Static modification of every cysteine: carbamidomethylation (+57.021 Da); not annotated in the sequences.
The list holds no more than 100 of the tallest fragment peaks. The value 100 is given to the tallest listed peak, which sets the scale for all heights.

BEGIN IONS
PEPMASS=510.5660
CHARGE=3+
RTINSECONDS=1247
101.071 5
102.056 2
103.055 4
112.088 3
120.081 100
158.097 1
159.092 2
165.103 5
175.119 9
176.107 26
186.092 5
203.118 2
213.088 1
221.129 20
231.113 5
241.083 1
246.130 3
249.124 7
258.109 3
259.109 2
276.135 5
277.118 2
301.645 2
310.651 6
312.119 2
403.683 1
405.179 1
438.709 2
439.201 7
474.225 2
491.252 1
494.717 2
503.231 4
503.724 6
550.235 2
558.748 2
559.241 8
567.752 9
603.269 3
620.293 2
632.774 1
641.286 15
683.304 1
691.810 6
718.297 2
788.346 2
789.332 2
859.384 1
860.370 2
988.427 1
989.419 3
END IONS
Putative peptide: FTFQEAAN[Deamidated]ECRR
ID confidence: 99%
Modified residues: deamidation on N8
Elemental formula: C64H96N20O22S
Cleavages seen: 9 of 11
Source protein: Aggrecan core protein (ACAN, P16112)
Residues: 264-275
What each peak is:
| m/z | ion |
|---|---|
| 175.119 | y1 |
| 491.252 | y3 |
| 246.130 | y3 2+ |
| 620.293 | y4 |
| 310.651 | y4 2+ |
| 403.683 | y6 2+ |
| 439.201 | y7 2+ |
| 503.724 | y8 2+ |
| 567.752 | y9 2+ |
| 641.286 | y10 2+ |
| 691.810 | y11 2+ |
| 249.124 | b2 |
| 474.225 | y3-NH3 |
| 603.269 | y4-NH3 |
| 301.645 | y4-H2O 2+ |
| 718.297 | y5-NH3 |
| 788.346 | y6-H2O |
| 789.332 | y6-NH3 |
| 859.384 | y7-H2O |
| 860.370 | y7-NH3 |
| 988.427 | y8-H2O |
| 989.419 | y8-NH3 |
| 494.717 | y8-H2O 2+ |
| 558.748 | y9-H2O 2+ |
| 559.241 | y9-NH3 2+ |
| 632.774 | y10-NH3 2+ |
| 683.304 | y11-NH3 2+ |
| 231.113 | b2-H2O |
| 221.129 | a2 |
| 258.109 | int QE |
| 276.135 | int FQ |
| 405.179 | int FQE |
| 101.071 | Q immonium |
| 102.056 | E immonium |
| 112.088 | R-NH3 immonium |
| 120.081 | F immonium |

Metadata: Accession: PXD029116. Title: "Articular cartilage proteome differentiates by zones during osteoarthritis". Organism of origin: Homo sapiens. Proteomes of human articular cartilage were compared between superficial, middle and deep zones. Cartilage came from osteoarthritis patients and from normal donors. The design supports zone comparisons within the cartilage. Experimental condition: material: articular cartilage; extract: middle zone. Enzyme used for proteolysis: trypsin. Instrument | Q Exactive.